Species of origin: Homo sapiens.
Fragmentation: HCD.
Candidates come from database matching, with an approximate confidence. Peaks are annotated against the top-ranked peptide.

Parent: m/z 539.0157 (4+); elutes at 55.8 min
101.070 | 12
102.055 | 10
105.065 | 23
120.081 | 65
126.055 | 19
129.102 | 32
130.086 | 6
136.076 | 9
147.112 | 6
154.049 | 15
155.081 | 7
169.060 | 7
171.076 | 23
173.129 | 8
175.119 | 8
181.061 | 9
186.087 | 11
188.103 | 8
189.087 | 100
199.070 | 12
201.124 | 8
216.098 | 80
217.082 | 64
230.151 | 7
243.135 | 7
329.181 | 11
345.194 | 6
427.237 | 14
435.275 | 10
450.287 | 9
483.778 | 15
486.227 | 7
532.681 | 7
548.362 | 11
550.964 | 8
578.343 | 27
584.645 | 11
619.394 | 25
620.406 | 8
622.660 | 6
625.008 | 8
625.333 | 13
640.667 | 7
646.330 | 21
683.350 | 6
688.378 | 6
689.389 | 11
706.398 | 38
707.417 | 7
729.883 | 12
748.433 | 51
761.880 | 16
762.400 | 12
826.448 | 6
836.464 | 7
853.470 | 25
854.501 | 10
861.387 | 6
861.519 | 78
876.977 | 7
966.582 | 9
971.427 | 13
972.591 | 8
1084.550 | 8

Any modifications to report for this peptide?
Yes (oxidation on M8).

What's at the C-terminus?
It is lysine (K).

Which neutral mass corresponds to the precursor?
By the relation M = (m/z − 1.00728) × 4, M is 2152.034 Da.

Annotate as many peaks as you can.
101.07,imm(Q)
102.06,imm(E)
120.08,imm(F)
129.10,y1-18
130.09,y1-17
147.11,y1
186.09,internal-AN
188.10,internal-NT-28
189.09,a2
199.07,b2-18
216.10,internal-NT
217.08,b2
230.15,internal-TK
345.19,y5-17(2+)
427.24,y6(2+)
450.29,y3
483.78,y7(2+)
550.96,y12(3+)
578.34,y4
584.65,y13(3+)
622.66,y14(3+)
646.33,y15(3+)
706.40,y5
729.88,y11-64(2+)
761.88,y11(2+)
853.47,y6

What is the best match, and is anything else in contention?
SEANTKFM[Oxidation]FDLFQQFRK
Confidence: 99%
Also possible: none

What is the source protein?
Serpin B3 (SERPINB3, P29508), residues 5 to 21 (other genes whose proteins hold it: 1).

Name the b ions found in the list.
b2.

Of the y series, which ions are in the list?
y1, y3, y4, y5, y6, y7, y11, y12, y13, y14 and y15.

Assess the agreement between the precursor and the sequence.
We calculate m/z 539.0176, so the error is -3.5 ppm.